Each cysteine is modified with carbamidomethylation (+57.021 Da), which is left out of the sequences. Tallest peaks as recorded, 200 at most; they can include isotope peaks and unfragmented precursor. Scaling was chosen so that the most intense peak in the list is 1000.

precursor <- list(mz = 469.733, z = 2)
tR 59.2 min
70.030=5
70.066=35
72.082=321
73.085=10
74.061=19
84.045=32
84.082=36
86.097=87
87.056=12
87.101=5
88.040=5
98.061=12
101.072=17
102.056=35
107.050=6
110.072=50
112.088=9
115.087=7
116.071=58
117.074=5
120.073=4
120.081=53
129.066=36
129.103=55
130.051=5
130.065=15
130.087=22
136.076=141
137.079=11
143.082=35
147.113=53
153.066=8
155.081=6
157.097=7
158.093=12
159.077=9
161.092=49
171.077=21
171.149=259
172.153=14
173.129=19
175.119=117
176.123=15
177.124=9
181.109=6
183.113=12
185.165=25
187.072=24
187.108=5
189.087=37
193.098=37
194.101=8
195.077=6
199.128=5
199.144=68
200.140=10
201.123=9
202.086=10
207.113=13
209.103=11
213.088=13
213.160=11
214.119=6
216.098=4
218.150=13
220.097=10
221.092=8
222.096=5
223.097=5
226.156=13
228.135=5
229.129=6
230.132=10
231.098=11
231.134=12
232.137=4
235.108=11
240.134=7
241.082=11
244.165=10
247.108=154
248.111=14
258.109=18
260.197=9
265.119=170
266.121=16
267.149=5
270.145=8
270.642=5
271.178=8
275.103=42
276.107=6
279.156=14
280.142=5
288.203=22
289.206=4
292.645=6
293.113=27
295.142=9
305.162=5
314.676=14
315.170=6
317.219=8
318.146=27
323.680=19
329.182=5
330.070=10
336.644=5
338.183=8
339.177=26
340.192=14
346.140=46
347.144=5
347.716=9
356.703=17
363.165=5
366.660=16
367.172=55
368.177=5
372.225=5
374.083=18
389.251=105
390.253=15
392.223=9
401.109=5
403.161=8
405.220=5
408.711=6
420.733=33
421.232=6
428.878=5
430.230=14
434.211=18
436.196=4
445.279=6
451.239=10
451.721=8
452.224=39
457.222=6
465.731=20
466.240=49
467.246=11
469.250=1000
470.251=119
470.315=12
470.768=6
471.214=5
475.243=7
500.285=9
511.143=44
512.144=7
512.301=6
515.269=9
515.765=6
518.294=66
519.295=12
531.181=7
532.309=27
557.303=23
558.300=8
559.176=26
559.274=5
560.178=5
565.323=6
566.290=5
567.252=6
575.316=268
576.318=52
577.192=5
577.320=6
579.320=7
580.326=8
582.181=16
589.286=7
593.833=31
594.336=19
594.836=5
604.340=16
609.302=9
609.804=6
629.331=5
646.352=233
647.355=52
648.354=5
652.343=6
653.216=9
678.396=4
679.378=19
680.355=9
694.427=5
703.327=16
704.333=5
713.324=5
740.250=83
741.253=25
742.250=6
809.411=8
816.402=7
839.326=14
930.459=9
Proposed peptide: EYAGETLR
Confidence: almost certain, 99%
Modified residues: none; Chemical formula: C40H63N11O15; Monoisotopic mass: 937.4505 Da; Explained intensity: 30%; Backbone bonds with an ion: 7 of 7; Protein match: U3 small nucleolar RNA-associated protein 22 (UTP22, P53254); Taxon: Saccharomyces cerevisiae
Assigned peaks:
74.06: imm. T
84.05: imm. E-H2O
86.10: imm. L/I
87.10: imm. L/I 13C
102.06: a1
112.09: imm. R-NH3
136.08: imm. Y
137.08: imm. Y 13C
158.09: y1-NH3
175.12: y1
176.12: y1 13C
258.11: internal AGE
265.12: a2
266.12: a2 13C
271.18: y2-NH3
275.10: b2-H2O
276.11: b2-H2O 13C
279.16: y5-H2O++
288.20: y2
289.21: y2 13C
293.11: b2
314.68: y6-H2O++
315.17: y6-NH3++
323.68: y6++
346.14: b3-H2O
347.14: b3-H2O 13C
372.23: y3-NH3
389.25: y3
390.25: y3 13C
403.16: b4-H2O
500.29: y4-H2O
518.29: y4
519.30: y4 13C
557.30: y5-H2O
575.32: y5
576.32: y5 13C
577.32: y5 13C2
629.33: y6-NH3
646.35: y6
647.36: y6 13C
648.35: y6 13C2
809.41: y7

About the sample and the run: The sample was prepared from Saccharomyces cerevisiae. FLAG-tagged Xrn1 interactome affinity purified from yeast, separated by SDS-PAGE, in-gel trypsin digestion, LC-MS/MS on Q Exactive. The sample was digested using trypsin. Instrument used: Q Exactive. Fragmentation used: HCD.